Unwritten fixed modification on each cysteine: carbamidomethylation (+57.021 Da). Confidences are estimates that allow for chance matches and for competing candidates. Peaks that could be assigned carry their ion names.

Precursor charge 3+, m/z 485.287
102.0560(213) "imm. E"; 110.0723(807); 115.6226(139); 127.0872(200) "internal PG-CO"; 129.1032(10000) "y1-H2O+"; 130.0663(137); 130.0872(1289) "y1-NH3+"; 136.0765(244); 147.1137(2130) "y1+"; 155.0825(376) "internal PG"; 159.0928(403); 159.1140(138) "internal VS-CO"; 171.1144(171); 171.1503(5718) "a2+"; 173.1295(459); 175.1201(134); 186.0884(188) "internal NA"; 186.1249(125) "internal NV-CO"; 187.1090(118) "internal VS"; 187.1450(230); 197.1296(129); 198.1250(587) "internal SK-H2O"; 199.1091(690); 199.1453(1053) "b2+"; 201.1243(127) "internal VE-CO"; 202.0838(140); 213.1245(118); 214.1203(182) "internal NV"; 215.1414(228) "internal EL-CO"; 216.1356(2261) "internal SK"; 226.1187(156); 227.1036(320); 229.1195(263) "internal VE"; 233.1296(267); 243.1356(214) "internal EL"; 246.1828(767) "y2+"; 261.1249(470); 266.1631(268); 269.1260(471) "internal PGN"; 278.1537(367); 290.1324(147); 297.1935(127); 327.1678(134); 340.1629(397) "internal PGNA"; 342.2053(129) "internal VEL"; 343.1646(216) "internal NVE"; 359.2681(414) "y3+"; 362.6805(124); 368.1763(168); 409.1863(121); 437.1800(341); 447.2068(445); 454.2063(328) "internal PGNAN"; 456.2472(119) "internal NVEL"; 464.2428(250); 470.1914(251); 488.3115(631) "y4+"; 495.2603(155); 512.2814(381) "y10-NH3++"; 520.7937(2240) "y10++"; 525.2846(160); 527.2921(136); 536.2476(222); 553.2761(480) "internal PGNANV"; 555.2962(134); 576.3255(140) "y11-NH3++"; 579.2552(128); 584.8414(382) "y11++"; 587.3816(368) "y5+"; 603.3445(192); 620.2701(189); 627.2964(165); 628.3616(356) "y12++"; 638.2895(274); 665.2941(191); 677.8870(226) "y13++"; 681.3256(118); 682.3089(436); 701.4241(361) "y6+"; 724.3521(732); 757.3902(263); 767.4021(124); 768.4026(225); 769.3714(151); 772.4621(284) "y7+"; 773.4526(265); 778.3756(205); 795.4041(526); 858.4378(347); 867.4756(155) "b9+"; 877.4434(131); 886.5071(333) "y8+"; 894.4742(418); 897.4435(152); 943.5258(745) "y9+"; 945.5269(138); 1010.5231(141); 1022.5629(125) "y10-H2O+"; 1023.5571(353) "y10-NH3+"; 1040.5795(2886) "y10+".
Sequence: VVSKPGNANVELVK (confidence 99%)
Chemical formula: C64H112N18O20; Calculated mass: 1452.8300 Da; Intensity explained: 73%; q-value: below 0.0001; From protein: Mam33p (MAM33, A0A1D8PRG4); Protein positions: 92-105; Neutral mass: 1452.839 Da

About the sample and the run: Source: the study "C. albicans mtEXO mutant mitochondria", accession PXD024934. Species sampled: Candida albicans. Conditions of this sample: material: isolated mitochondria; extract: FASP trypsin digest. Cleaved with trypsin. MS2 spectra: HCD, acquired on LTQ Orbitrap Elite.